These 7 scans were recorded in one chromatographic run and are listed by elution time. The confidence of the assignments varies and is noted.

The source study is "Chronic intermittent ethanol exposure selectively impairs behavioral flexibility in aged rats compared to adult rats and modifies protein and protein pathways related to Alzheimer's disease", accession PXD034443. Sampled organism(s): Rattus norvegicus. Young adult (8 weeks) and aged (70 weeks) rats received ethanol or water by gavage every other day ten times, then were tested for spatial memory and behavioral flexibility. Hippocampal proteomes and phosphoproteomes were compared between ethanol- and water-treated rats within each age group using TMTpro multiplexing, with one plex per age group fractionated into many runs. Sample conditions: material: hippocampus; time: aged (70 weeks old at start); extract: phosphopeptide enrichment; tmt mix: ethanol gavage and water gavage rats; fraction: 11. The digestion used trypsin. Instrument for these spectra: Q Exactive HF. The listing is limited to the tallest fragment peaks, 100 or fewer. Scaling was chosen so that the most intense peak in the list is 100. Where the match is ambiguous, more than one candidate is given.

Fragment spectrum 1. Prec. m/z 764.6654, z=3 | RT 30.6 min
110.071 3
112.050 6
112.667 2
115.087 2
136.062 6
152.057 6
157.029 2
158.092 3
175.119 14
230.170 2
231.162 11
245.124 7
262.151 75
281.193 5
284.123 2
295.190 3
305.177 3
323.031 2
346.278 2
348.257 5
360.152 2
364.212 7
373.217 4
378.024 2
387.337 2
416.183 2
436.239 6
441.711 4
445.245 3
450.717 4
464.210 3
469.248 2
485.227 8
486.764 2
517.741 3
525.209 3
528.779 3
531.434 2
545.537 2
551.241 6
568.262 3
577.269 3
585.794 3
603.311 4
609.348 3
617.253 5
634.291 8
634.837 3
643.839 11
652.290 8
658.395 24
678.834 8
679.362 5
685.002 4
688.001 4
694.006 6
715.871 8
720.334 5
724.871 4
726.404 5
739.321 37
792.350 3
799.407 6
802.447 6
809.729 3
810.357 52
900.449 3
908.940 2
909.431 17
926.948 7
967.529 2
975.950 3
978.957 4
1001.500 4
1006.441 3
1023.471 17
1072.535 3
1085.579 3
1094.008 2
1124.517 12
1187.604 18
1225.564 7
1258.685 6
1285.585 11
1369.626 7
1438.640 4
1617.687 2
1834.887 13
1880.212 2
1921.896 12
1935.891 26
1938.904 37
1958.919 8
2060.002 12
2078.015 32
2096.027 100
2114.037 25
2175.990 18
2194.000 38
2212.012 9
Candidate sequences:
- (tmtpro)-RQS(ph)SGS(ph)TTNVASTSSDSR	0.85
- (tmtpro)-RQSS(ph)GS(ph)TTNVASTSSDSR	0.10
Localization is not certain.
Calculated mass: 2290.9753 Da | Species: Rattus norvegicus | Observed mass: 2290.974 Da | Residues the ladder does not order: S3-G5, S15-D16
Peak assignments under the best match: y1-17 = 158.092; y1 = 175.119; b1^2+ = 231.162; y2-17 = 245.124; y2 = 262.151; b2^2+ = 295.190; y3-17 = 360.152; b4-98^2+ = 373.217; b5-18^2+ = 441.711; b5^2+ = 450.717; y4 = 464.210; b6-98^2+ = 485.227; b6-18^2+ = 525.209; y5 = 551.241; y6 = 652.290; b3-98 = 658.395; y7 = 739.321; y8-18 = 792.350; b5-98 = 802.447; y8 = 810.357; y9 = 909.431; y10-17 = 1006.441; y10 = 1023.471; y11 = 1124.517; y12 = 1225.564; b9-98 = 1285.585; y15-98 = 1438.640

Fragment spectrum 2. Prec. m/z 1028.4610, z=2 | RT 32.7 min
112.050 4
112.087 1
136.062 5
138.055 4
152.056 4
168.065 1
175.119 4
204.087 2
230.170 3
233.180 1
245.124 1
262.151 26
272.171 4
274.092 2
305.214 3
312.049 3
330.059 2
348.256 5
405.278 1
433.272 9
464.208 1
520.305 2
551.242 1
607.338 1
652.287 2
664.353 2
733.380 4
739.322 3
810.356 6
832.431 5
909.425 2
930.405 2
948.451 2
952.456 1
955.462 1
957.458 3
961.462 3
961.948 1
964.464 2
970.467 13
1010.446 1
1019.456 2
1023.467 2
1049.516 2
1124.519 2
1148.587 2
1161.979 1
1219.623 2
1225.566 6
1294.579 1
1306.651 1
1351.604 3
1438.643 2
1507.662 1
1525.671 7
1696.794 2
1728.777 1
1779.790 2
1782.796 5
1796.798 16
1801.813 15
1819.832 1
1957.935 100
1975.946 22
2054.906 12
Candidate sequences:
- (tmtpro)-QSSGS(ph)TTNVASTSSDSR	0.98
Calculated mass: 2054.9078 Da | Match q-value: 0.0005 | Species: Rattus norvegicus | Observed mass: 2054.907 Da | Residues the ladder does not order: S14-D15
Peak assignments: immonium R-17 = 112.087; y1 = 175.119; y2-17 = 245.124; y2 = 262.151; intact tag = 305.214; a1 = 405.278; b1 = 433.272; y4 = 464.208; b2 = 520.305; y5 = 551.242; b3 = 607.338; y6 = 652.287; b4 = 664.353; b5-98 = 733.380; y7 = 739.322; y8 = 810.356; y9 = 909.425; parent-18^2+ = 1019.456; y10 = 1023.467; b8-98 = 1049.516; y11 = 1124.519; b9-98 = 1148.587; b10-98 = 1219.623; y12 = 1225.566; y13-98 = 1294.579; b11-98 = 1306.651; y14-98 = 1351.604; y15-98 = 1438.643; y16-98 = 1525.671; b15-98 = 1696.794

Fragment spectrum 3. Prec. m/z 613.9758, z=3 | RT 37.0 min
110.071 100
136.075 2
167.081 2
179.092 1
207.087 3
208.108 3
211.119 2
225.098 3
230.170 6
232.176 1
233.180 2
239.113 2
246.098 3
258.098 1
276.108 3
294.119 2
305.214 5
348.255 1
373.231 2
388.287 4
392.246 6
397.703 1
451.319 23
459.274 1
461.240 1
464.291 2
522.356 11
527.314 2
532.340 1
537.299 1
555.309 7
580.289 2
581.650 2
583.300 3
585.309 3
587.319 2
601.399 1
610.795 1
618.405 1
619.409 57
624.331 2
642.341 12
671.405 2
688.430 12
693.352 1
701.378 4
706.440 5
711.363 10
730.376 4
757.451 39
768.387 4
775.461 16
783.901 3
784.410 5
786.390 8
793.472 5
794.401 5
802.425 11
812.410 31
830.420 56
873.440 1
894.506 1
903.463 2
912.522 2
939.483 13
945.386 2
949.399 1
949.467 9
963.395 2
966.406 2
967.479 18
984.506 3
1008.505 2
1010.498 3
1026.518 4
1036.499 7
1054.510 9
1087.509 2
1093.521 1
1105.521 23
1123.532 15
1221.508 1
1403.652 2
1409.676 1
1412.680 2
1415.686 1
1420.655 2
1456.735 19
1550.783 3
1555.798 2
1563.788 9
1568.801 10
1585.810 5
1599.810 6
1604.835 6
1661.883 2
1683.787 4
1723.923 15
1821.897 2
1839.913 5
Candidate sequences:
- (tmtpro)-SYSSTHSS(ph)PAK(tmtpro)	0.95
Calculated mass: 1838.9061 Da | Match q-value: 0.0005 | Species: Rattus norvegicus | Observed mass: 1838.906 Da | Residues the ladder does not order: S4-T5
Peak assignments: immonium H = 110.071; immonium Y = 136.075; int HS-18 = 207.087; int TH-28 = 211.119; int HS = 225.098; int TH = 239.113; intact tag = 305.214; b1 = 392.246; y1 = 451.319; y2 = 522.356; a2 = 527.314; b2-18 = 537.299; b2 = 555.309; y3-18 = 601.399; b9-98^2+ = 610.795; y3 = 619.409; b3-18 = 624.331; b3 = 642.341; y4-98 = 688.430; b4-18 = 711.363; y5-98 = 775.461; a5 = 802.425; b5-18 = 812.410; b5 = 830.420; y5 = 873.440; y6-98 = 912.522; a6 = 939.483; b6-18 = 949.467; b6 = 967.479; y6 = 1010.498; a7 = 1026.518; b7-18 = 1036.499; b7 = 1054.510; b8-98 = 1123.532; b8 = 1221.508; parent = 1839.913

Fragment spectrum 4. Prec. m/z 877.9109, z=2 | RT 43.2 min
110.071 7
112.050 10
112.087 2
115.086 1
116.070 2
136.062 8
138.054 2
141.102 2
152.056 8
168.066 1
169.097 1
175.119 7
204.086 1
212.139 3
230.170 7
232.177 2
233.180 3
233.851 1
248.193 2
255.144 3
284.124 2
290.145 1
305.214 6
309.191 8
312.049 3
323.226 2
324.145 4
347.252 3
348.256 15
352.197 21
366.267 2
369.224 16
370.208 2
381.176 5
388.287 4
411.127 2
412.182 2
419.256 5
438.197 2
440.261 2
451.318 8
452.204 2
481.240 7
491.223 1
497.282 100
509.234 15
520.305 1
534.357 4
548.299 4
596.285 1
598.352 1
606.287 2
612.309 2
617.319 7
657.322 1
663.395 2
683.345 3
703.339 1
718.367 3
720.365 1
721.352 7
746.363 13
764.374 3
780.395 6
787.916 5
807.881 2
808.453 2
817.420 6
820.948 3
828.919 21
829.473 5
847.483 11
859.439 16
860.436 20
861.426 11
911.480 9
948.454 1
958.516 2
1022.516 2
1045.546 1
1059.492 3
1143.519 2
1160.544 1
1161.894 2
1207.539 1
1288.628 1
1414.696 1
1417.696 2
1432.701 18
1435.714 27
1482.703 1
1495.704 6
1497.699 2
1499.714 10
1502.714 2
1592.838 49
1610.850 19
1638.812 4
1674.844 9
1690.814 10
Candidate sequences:
- (tmtpro)-NES(ph)EPSEM(ox)K(tmtpro)	0.75
- (tmtpro)-NESEPS(ph)EM(ox)K(tmtpro)	0.15
Localization is not certain.
Species: Rattus norvegicus | Observed mass: 1753.807 Da
Peak assignments under the best match: intact tag = 305.214; b1 = 419.256; y1 = 451.318; a2 = 520.305; y2-64 = 534.357; b2 = 548.299; y2 = 598.352; b3-98 = 617.319; y3-64 = 663.395; b4-98 = 746.363; parent-98^2+ = 828.919; y5-64 = 847.483; y5 = 911.480; y6-18 = 1022.516; b7-98 = 1059.492; y7-64 = 1143.519

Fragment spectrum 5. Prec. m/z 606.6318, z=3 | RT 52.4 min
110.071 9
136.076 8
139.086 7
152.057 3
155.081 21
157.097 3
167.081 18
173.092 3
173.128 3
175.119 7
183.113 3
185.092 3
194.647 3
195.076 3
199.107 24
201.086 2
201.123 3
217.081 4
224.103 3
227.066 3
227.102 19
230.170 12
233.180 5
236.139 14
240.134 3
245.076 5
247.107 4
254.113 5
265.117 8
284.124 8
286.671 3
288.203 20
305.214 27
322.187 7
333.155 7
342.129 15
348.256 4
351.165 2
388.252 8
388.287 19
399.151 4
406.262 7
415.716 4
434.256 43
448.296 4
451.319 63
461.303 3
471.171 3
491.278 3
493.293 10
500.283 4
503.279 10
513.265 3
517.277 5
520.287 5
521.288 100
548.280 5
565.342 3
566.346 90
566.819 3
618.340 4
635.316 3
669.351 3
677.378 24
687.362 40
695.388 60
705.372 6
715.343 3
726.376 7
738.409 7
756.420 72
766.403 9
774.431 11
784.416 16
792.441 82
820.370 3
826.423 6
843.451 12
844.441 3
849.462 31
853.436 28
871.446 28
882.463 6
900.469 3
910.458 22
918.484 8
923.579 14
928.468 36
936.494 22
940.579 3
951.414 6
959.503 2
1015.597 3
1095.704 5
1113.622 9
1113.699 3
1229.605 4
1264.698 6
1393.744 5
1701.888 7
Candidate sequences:
- (tmtpro)-ESPS(ph)PSGPEDK(tmtpro)	0.99
Calculated mass: 1816.8741 Da | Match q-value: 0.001 | Species: Rattus norvegicus | Observed mass: 1816.874 Da | Residues the ladder does not order: none
Peak assignments: int GP = 155.081; int SP-28 = 157.097; int SP-18 = 167.081; int SP = 185.092; int PE-28 = 199.107; int ED-28 = 217.081; int ED-18 = 227.066; int PE = 227.102; int ED = 245.076; int GPE = 284.124; intact tag = 305.214; int PED = 342.129; int GPED = 399.151; a1 = 406.262; b1 = 434.256; y1 = 451.319; a2 = 493.293; b2-18 = 503.279; y7^2+ = 517.277; b2 = 521.288; y2 = 566.346; b3 = 618.340; y3-18 = 677.378; b4-98 = 687.362; y3 = 695.388; y4-18 = 774.431; b5-98 = 784.416; y4 = 792.441; y5 = 849.462; b6-98 = 871.446; y6-18 = 918.484; b7-98 = 928.468; y6 = 936.494; b6-18 = 951.414

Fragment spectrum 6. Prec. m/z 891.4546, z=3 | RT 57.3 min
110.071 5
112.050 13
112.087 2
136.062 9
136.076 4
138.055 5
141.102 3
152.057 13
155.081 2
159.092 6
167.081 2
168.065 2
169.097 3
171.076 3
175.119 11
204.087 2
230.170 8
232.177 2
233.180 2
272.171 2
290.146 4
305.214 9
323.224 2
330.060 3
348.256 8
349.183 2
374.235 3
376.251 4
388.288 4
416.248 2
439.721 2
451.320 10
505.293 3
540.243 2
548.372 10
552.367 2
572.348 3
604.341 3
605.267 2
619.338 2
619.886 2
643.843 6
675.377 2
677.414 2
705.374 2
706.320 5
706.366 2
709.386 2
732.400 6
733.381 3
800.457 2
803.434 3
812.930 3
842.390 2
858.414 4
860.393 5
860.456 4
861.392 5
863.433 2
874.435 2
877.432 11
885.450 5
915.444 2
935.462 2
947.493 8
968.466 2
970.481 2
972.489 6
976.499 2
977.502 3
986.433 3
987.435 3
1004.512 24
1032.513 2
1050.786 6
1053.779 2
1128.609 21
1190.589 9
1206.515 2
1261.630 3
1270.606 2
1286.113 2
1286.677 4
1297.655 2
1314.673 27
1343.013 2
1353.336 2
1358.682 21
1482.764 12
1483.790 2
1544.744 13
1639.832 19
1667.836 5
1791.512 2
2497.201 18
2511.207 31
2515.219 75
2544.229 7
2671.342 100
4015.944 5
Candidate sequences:
- (tmtpro)-GARPAQQDGEPAWGSGAGAGVVSSR	0.98
Calculated mass: 2671.3387 Da | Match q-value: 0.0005 | Species: Rattus norvegicus | Observed mass: 2671.342 Da | Residues the ladder does not order: G1-D8, G9-E10, G20-V22
Peak assignments: immonium R-17 = 112.087; immonium W = 159.092; y1 = 175.119; intact tag = 305.214; y3 = 349.183; int PAQQD = 540.243; b3-17 = 572.348; y6 = 604.341; y7 = 675.377; b11^2+ = 706.366; y8 = 732.400; y9 = 803.434; y10 = 860.456; b14^2+ = 863.433; parent-18^3+ = 885.450; b16^2+ = 935.462; y11 = 947.493; y12 = 1004.512; b8 = 1128.609; y13 = 1190.589; y14 = 1261.630; a10 = 1286.677; b10-17 = 1297.655; b10 = 1314.673; y15 = 1358.682; b12 = 1482.764; y17 = 1544.744

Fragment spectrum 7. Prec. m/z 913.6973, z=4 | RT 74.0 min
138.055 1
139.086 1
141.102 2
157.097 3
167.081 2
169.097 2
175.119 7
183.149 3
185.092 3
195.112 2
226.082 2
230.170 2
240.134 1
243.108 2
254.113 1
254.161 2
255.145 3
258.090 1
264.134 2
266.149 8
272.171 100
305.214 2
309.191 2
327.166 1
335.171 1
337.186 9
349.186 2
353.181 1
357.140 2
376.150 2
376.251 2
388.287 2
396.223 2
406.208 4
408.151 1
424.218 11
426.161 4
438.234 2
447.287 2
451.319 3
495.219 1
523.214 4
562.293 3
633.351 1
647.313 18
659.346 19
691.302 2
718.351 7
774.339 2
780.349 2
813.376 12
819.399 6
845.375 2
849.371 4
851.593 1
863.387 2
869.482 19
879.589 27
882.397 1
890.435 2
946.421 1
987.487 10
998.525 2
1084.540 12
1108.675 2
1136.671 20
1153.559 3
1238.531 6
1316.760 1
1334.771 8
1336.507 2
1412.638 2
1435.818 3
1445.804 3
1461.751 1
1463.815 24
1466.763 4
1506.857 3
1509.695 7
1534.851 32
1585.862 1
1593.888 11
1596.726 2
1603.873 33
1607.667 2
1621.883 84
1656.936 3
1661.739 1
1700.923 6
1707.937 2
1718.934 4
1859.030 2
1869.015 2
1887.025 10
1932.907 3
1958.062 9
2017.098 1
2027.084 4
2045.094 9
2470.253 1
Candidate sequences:
- (tmtpro)-AAK(tmtpro)PC(cam)PTEASPPAASPSGDS(ph)PPATAPYDPR	0.90
- (tmtpro)-AAK(tmtpro)PC(cam)PTEASPPAASPS(ph)GDSPPATAPYDPR	0.10
Localization is not certain.
Calculated mass: 3650.7573 Da | Observed mass: 3650.760 Da | Residues the ladder does not order: P4-C5, P6-T7, P12-A13, P16-S20, P26-D28
Peak assignments under the best match: int PA-28 = 141.102; int SP-28 = 157.097; int SP-18 = 167.081; int PA = 169.097; y1 = 175.119; int SP = 185.092; int PP = 195.112; int PAA = 240.134; y2-18 = 254.161; y2-17 = 255.145; int PC(cam) = 258.090; int PPA = 266.149; y2 = 272.171; intact tag = 305.214; int PAAS = 327.166; int PPAA = 337.186; int ASPP = 353.181; int PSGD = 357.140; int PYD = 376.150; b1 = 376.251; int PPAAS = 424.218; int PPATA = 438.234; b2 = 447.287; y5 = 647.313; y6 = 718.351; y7 = 819.399; a3 = 851.593; b3 = 879.589; y8 = 890.435; y9 = 987.487; y10 = 1084.540; a5 = 1108.675; b5 = 1136.671; y11-98 = 1153.559; b7-18 = 1316.760; b7 = 1334.771; y14-98 = 1412.638; a8 = 1435.818; b8-18 = 1445.804; b8 = 1463.815; a9 = 1506.857; y15-98 = 1509.695; b9 = 1534.851; a10 = 1593.888; y16-98 = 1596.726; b10-18 = 1603.873; y15 = 1607.667; b10 = 1621.883; b11-18 = 1700.923; b11 = 1718.934; a13 = 1859.030; b13-18 = 1869.015; b13 = 1887.025; y20-98 = 1932.907; b14 = 1958.062; a15 = 2017.098; b15-18 = 2027.084; b15 = 2045.094; b20-98 = 2470.253